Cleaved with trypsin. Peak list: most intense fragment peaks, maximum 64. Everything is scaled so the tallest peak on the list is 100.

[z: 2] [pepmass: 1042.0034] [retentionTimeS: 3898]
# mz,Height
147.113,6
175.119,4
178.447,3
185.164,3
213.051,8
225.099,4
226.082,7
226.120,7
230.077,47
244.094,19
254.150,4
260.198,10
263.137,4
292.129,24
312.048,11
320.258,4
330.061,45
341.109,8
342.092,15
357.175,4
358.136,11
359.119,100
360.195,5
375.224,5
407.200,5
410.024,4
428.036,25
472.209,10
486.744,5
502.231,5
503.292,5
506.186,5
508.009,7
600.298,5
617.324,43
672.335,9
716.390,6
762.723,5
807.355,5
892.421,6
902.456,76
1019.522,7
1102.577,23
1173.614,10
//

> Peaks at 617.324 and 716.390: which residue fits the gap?
The residue matching the gap of 99.066 is valine (V), residue mass 99.068.

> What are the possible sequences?
DNEIYQFASIGEVNQDLK
ID confidence: 99%

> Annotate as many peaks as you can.
147.11 y1
213.05 b2-NH3
226.08 int. NE-H2O
230.08 b2
244.09 int. NE
260.20 y2
292.13 int. YQ
341.11 b3-H2O
342.09 b3-NH3
357.18 int. NEI
358.14 int. NQD
359.12 b3
375.22 y3
472.21 b4
600.30 y5-NH3
617.32 y5
716.39 y6
902.46 y8
1102.58 y10
1173.61 y11

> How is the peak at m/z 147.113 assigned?
m/z 147.113 is assigned as y1, that is, the last residue (K), charge 1+.